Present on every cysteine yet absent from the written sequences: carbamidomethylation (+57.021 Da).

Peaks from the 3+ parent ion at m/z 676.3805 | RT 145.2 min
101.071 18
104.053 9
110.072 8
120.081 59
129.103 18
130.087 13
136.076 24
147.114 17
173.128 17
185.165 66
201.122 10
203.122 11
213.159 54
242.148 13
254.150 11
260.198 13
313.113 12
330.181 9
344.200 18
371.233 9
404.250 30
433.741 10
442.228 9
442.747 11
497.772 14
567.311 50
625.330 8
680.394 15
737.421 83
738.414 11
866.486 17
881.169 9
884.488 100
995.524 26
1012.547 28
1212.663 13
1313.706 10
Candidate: LVMVGTLTSLQFGIYGSLK, probability 99%
Monoisotopic mass: 2026.1173 Da
Precursor mass error: +1.2 ppm
Explained intensity: 89%
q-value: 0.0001
Species: Saccharomyces cerevisiae
Precursor neutral mass: 2026.120 Da
Residues the ladder does not order: L1-V2, V4-L7, S9-L10, G16-S17
Labelled peaks: imm. Q (101.071), imm. M (104.053), imm. F (120.081), y1-H2O (129.103), y1-NH3 (130.087), imm. Y (136.076), y1 (147.114), int. SL-CO (173.128), a2 (185.165), int. SL (201.122), b2 (213.159), int. LQ (242.148), y2 (260.198), b3 (344.200), y4 (404.250), y8-H2O^2+ (433.741), y8^2+ (442.747), y9-H2O^2+ (497.772), y5 (567.311), y6 (680.394), y7 (737.421), y8-H2O (866.486), y8 (884.488), y9-NH3 (995.524), y9 (1012.547), y11 (1212.663), y12 (1313.706)

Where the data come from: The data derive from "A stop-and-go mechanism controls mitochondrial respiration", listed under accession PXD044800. Sample organism: Saccharomyces cerevisiae. Experimental condition: material: mitochondria. The protease here was trypsin. MS instrument: Orbitrap Exploris 480.